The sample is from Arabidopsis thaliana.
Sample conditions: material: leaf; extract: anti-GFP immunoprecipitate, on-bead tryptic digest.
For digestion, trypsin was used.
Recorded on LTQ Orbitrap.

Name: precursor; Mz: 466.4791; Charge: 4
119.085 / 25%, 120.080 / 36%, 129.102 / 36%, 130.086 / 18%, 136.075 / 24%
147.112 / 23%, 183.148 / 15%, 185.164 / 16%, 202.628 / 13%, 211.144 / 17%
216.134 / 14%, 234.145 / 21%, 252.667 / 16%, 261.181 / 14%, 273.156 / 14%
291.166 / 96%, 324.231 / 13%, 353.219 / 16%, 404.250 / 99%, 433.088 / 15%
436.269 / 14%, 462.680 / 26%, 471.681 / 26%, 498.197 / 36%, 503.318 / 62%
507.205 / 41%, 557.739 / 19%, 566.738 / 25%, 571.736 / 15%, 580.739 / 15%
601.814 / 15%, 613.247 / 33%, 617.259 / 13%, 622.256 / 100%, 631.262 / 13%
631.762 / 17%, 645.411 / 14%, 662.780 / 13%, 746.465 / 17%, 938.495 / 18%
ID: EAMKDDHDAFTVVIGSK (prob. 0.99)
Modified residues: none; Elemental formula: C80H127N21O28S; Calculated monoisotopic mass: 1861.8880 Da; Intensity explained: 67%; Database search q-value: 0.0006; Observed mass: 1861.887 Da; Order not shown by the fragments: E1-D8
Ions assigned:
- 120.080: imm. F
- 129.102: y1-H2O
- 130.086: y1-NH3
- 147.112: y1
- 202.628: y4^2
- 216.134: y2-H2O
- 234.145: y2
- 273.156: y3-H2O
- 291.166: y3
- 404.250: y4
- 462.680: b8-H2O^2
- 471.681: b8^2
- 498.197: b9-H2O^2
- 503.318: y5
- 507.205: b9^2
- 571.736: b10-H2O^2
- 580.739: b10^2
- 622.256: b11-H2O^2
- 631.262: b11^2
- 631.762: b11^2 13C